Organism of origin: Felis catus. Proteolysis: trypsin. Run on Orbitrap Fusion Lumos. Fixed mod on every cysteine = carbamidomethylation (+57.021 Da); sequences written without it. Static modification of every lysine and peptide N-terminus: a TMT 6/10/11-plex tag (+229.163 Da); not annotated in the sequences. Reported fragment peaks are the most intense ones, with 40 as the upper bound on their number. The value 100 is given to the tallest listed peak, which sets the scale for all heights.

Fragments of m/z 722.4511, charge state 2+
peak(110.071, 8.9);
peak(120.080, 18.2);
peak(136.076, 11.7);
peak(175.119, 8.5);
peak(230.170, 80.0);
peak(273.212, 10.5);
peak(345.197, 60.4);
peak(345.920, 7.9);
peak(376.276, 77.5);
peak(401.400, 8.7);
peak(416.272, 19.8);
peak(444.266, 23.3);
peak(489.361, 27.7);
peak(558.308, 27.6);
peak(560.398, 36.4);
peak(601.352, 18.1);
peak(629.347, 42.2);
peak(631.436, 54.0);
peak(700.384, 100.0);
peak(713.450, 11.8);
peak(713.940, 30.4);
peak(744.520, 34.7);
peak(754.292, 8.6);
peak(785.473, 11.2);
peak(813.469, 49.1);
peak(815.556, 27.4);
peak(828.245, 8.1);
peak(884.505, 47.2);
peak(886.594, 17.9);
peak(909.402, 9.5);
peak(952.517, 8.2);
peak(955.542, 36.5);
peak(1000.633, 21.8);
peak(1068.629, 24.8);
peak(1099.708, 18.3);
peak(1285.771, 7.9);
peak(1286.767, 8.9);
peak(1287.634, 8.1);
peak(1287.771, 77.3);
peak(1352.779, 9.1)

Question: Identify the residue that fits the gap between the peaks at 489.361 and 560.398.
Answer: A residue mass of 71.037, that of alanine (A), matches the observed gap of 71.037.

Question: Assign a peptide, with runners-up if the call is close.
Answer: DVNAAIAAIK (very high, 99%)

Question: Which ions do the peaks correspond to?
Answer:
* 230.170 = whole tag
* 345.197 = b1
* 376.276 = y1
* 416.272 = a2
* 444.266 = b2
* 489.361 = y2
* 558.308 = b3
* 560.398 = y3
* 601.352 = a4
* 629.347 = b4
* 631.436 = y4
* 700.384 = b5
* 713.450 = parent-H2O++
* 713.940 = parent-NH3++
* 744.520 = y5
* 785.473 = a6
* 813.469 = b6
* 815.556 = y6
* 884.505 = b7
* 886.594 = y7
* 955.542 = b8
* 1000.633 = y8
* 1068.629 = b9
* 1099.708 = y9

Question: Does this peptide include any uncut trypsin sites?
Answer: No, none.